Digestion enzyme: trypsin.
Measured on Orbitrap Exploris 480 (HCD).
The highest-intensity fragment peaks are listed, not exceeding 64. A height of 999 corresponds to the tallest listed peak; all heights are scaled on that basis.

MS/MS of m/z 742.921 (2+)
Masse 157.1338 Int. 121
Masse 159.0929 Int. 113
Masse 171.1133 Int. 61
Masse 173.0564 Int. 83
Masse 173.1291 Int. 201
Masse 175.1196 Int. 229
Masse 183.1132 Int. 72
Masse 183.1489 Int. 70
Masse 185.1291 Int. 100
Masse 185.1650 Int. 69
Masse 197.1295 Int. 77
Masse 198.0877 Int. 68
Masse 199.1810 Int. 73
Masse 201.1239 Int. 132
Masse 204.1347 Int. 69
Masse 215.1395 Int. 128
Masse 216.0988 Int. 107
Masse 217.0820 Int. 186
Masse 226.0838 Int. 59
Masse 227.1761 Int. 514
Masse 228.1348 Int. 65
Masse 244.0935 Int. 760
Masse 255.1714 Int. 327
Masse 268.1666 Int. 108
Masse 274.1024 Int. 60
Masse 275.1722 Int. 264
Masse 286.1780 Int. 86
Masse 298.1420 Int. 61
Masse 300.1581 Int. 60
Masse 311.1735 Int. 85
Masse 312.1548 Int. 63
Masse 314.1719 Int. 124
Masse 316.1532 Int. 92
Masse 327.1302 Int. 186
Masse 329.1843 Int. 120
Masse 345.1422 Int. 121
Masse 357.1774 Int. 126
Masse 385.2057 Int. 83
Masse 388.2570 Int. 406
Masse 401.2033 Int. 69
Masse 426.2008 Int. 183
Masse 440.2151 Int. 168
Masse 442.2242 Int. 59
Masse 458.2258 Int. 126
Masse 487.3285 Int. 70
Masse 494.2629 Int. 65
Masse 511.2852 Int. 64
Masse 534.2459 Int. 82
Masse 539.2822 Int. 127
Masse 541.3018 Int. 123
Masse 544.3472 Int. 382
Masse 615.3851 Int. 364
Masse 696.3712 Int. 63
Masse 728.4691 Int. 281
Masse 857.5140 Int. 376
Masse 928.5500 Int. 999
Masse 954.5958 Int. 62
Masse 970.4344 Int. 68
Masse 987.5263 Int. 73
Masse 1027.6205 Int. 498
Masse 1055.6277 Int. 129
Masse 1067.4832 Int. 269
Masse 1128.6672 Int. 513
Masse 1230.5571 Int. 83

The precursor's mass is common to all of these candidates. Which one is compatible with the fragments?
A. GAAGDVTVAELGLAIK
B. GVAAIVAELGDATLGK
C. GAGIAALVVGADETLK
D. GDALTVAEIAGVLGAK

GDALTVAEIAGVLGAK, labeled D.

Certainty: very high
Interpreted peaks: 928.5500 y10; 244.0935 b3; 1128.6672 y12; 1027.6205 y11; 388.2570 y4; 544.3472 y6; 857.5140 y9; 615.3851 y7; 728.4691 y8; 275.1722 y3; 440.2151 b5-H2O; 201.1239 y2-NH3; 215.1395 int(LT); 539.2822 b6-H2O; 458.2258 b5; 357.1774 b4; 314.1719 int(AEI); 157.1338 int(AL-CO); 329.1843 a4; 268.1666 int(ALT-H2O); 216.0988 a3; 185.1291 int(AL); 286.1780 int(ALT); 173.0564 b2; 197.1295 int(LT-H2O); 487.3285 y5; 401.2033 int(DALT); 228.1348 int(AGV); 171.1133 int(VA); 300.1581 int(DAL); 226.0838 b3-H2O